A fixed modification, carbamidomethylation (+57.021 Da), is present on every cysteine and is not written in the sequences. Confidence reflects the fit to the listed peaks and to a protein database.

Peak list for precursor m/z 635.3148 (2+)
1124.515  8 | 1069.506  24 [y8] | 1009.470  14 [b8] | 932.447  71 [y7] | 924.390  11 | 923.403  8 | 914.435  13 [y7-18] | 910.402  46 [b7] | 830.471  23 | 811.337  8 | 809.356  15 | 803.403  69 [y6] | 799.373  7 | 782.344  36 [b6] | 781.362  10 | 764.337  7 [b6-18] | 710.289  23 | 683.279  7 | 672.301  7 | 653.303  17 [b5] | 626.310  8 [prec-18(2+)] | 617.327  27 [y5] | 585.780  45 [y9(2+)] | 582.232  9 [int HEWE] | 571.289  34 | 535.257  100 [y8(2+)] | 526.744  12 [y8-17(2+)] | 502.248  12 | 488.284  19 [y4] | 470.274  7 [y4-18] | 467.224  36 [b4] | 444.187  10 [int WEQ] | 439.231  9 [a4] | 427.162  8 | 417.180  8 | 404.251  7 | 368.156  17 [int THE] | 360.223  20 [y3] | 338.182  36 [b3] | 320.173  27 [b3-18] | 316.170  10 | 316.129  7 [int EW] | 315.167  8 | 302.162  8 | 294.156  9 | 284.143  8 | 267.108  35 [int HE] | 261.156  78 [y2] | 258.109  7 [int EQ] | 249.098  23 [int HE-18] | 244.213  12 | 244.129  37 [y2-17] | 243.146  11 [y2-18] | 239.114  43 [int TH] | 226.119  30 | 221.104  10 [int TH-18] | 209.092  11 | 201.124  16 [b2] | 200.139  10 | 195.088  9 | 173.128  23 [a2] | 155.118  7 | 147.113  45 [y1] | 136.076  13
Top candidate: VTHEWEQVNK [0.99]
Monoisotopic mass: 1268.6149 Da; Matched intensity: 75%; Backbone bonds with an ion: 9 of 9

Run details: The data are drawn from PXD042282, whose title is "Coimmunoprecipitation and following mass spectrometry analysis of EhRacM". The sample was sourced from Entamoeba histolytica HM-1:IMSS. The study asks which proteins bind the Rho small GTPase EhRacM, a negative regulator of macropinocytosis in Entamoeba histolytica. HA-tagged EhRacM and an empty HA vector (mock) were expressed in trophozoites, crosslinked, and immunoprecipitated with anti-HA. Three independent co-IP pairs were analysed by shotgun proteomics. Sample details: strain: HM-1:IMSS; material: trophozoites; genotype: empty vector (pEhEx-HA mock); treatment: DSP crosslinking; medium: BIS medium; extract: anti-HA co-immunoprecipitation eluate. Digestion of the proteins employed trypsin. The spectra were recorded on Orbitrap Fusion Lumos.